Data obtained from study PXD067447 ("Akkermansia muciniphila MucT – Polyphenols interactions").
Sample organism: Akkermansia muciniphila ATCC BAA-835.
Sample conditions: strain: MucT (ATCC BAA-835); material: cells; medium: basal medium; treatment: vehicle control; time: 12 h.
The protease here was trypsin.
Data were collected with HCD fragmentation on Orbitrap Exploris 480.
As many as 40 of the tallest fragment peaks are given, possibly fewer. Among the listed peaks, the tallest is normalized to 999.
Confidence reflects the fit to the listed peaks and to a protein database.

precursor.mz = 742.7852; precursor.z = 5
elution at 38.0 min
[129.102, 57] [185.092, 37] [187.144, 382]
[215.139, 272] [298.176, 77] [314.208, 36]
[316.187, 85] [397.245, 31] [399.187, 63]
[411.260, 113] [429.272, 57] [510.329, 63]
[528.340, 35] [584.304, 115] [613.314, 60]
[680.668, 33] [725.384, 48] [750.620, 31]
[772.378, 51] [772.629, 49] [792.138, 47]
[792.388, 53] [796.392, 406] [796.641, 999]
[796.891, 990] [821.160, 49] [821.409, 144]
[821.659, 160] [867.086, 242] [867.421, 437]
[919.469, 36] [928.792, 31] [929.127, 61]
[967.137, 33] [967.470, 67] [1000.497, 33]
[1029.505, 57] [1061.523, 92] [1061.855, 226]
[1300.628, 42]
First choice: TLTLVPSVDGKPYALDSDGNC(pam)WRVYPFIERAR
Probability: 30%
Other candidates: something else, probability 70%
Marked peaks:
187.144: a2
215.139: b2
298.176: b3-H2O
314.208: int TLV
316.187: b3
397.245: int LVPS
399.187: int PSVD
411.260: b4-H2O
429.272: b4
510.329: b5-H2O
528.340: b5
584.304: int PSVDGK
613.314: y14+++
680.668: y16+++
867.086: y21+++
867.421: y21+++ iso1
919.469: y14++
928.792: y23+++
929.127: y23+++ iso1
967.137: y24+++
967.470: y24+++ iso1
1061.523: y27+++
1061.855: y27+++ iso1